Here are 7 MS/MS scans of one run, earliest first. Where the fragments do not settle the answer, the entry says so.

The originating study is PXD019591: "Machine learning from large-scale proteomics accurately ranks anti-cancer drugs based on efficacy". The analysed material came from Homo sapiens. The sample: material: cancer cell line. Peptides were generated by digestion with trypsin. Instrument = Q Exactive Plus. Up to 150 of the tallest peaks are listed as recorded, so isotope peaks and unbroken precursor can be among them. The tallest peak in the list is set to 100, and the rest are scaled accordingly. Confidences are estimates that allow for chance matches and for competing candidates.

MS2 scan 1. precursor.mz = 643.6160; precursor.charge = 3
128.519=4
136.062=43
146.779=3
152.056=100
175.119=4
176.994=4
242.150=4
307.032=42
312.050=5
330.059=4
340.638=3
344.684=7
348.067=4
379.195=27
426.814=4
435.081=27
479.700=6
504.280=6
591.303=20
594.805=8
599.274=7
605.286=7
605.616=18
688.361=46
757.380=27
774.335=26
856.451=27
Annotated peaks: 175.119 is y(1) +R; 504.280 is y(4) +ESL; 591.303 is y(5) +S; 688.361 is y(6) +P; 344.684 is y(6)^2+; 774.335 is b(7); 757.380 is y(7)-98; 379.195 is y(7)-98^2+; 856.451 is y(8)-98; 479.700 is b(9)-17^2+
Potential peptides:
* ERESSANNSVS(+79.97)PSESLR | 90%

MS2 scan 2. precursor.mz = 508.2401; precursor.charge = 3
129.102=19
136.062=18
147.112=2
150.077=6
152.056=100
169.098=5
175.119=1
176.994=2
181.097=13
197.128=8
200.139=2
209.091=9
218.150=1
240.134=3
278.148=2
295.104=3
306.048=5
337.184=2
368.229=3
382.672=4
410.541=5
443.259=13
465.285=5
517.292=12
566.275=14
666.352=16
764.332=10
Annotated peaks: 147.112 is y(1) +K; 218.150 is y(2) +A; 443.259 is y(4) +PQ; 764.332 is y(7) +PGS(+79.97); 382.672 is y(7)^2+; 566.275 is y(11)^2+; 295.104 is b(2) +IT(+79.97); 129.102 is y(1)-18; 200.139 is y(2)-18; 666.352 is y(7)-98; 517.292 is y(11)-98^2+; 197.128 is b(2)-98; 240.134 is PAA internal; 337.184 is PPAA internal; 368.229 is PAAK internal
Potential peptides:
* IT(+79.97)PPAAKPGS(+79.97)PQAK | 90%

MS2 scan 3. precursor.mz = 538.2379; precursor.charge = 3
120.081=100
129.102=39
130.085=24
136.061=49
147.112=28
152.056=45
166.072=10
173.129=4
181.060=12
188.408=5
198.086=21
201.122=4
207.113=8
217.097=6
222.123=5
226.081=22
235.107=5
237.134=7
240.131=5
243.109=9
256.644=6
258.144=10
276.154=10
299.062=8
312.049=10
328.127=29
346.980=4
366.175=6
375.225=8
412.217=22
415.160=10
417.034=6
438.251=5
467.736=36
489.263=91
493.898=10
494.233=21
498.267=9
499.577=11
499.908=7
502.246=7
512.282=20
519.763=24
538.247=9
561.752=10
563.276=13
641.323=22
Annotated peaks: 147.112 is y(1) +K; 276.154 is y(2) +E; 375.225 is y(3) +V; 512.282 is y(4) +H; 256.644 is y(4)^2+; 641.323 is y(5) +E; 243.109 is b(2) +QN; 129.102 is y(1)-18; 130.085 is y(1)-17; 258.144 is y(2)-18; 412.217 is y(7)-98^2+; 519.763 is y(9)-98^2+; 563.276 is y(10)-98^2+; 226.081 is b(2)-17; 366.175 is EHV internal; 120.081 is imm. F
Potential peptides:
* QNFSSQS(+79.97)LEHVEK | 95%
* QNFSS(+79.97)QSLEHVEK | 5%

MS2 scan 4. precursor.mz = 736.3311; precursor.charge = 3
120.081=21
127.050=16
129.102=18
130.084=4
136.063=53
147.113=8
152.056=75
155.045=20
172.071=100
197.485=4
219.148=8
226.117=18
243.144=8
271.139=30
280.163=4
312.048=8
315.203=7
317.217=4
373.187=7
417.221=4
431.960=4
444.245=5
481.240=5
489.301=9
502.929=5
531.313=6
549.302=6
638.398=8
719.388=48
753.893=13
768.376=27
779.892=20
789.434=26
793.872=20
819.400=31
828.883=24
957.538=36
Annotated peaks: 147.113 is y(1) +K; 317.217 is y(3) +GL; 489.301 is y(5) +TA; 957.538 is y(9); 768.376 is y(15)^2+; 172.071 is b(2) +GN; 271.139 is b(3) +V; 129.102 is y(1)-18; 130.084 is y(1)-17; 549.302 is y(11)-98^2+; 719.388 is y(15)-98^2+; 155.045 is b(2)-17; 243.144 is a(3); 120.081 is imm. F
Potential peptides:
* GNVFSS(+79.97)PTAAGT(+79.97)PNKETAGLK | 65%
* GNVFS(+79.97)SPTAAGT(+79.97)PNKETAGLK | 20%
* anything else | 15%

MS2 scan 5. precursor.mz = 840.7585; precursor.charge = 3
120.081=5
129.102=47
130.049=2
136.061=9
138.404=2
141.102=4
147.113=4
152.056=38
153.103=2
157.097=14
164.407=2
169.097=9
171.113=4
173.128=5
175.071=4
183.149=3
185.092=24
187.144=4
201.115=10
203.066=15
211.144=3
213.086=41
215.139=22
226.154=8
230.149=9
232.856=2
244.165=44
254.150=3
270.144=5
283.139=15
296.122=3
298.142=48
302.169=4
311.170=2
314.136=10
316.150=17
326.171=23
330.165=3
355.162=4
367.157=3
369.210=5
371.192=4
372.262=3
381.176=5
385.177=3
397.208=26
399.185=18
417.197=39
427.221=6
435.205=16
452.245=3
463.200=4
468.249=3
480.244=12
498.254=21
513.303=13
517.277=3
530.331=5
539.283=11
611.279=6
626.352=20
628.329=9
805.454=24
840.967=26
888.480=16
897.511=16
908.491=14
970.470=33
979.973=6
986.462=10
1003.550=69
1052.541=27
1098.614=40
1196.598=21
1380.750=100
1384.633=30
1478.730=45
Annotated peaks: 147.113 is y(1) +K; 244.165 is y(2) +P; 611.279 is y(5) +SIS(+79.97); 986.462 is y(8) +FLD; 1478.730 is y(13); 1052.541 is y(19)^2+; 203.066 is b(2) +DS; 316.150 is b(3) +I; 417.197 is b(4) +T; 1196.598 is b(12); 129.102 is y(1)-18; 226.154 is y(2)-18; 157.097 is y(3)-98^2+; 513.303 is y(5)-98; 628.329 is y(6)-98; 888.480 is y(8)-98; 1098.614 is y(10)-98; 1380.750 is y(13)-98; 805.454 is y(15)-98^2+; 897.511 is y(17)-98^2+; 1003.550 is y(19)-98^2+; 298.142 is b(3)-18; 399.185 is b(4)-18; 175.071 is a(2); 183.149 is PL-28 internal; 185.092 is PD-28 internal; 187.144 is IT-28 internal; 211.144 is PL internal; 213.086 is PD internal; 215.139 is IT internal; 230.149 is TK internal; 283.139 is PGQ internal; 296.122 is TPD-18 internal; 302.169 is SIT internal; 314.136 is TPD internal; 326.171 is PDI internal; 397.208 is PDIA internal; 427.221 is ITPD internal; 498.254 is PDIAT internal; 626.352 is PDIATK internal; 120.081 is imm. F
Potential peptides:
* DSITPDIATKPGQPLFLDSIS(+79.97)PK | 85%
* DSITPDIATKPGQPLFLDS(+79.97)ISPK | 15%

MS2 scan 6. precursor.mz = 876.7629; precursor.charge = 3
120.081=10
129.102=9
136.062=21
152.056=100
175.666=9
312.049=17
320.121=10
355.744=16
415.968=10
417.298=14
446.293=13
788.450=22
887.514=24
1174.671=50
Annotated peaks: 446.293 is y(4); 788.450 is y(7) +NLD; 887.514 is y(8) +V; 1174.671 is y(11) +SSL; 129.102 is y(1)-18; 120.081 is imm. F
Potential peptides:
* AC(+57.02)RT(+79.97)PESFLGPSASSLVNLDSLVK | 35%
* AC(+57.02)RTPES(+79.97)FLGPSASSLVNLDSLVK | 15%
* AC(+57.02)RTPESFLGPS(+79.97)ASSLVNLDSLVK | 5%
* anything else | 45%

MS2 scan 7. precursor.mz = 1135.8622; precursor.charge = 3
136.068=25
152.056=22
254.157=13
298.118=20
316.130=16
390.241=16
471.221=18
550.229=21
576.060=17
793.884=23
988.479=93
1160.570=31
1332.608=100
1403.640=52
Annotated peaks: 550.229 is y(4); 988.479 is y(8); 1160.570 is y(10) +AT; 1332.608 is y(12) +GD; 1403.640 is y(13) +A; 793.884 is y(15)-17^2+; 316.130 is PMS internal
Potential peptides:
* LTPRPSPS(+79.97)PMIESTPMSIAGDATPLLDEMDR | 20%
* LTPRPS(+79.97)PSPMIESTPMSIAGDATPLLDEMDR | 15%
* LT(+79.97)PRPSPSPMIESTPMSIAGDATPLLDEMDR | 10%
* LTPRPSPSPMIEST(+79.97)PMSIAGDATPLLDEMDR | 10%
* anything else | 45%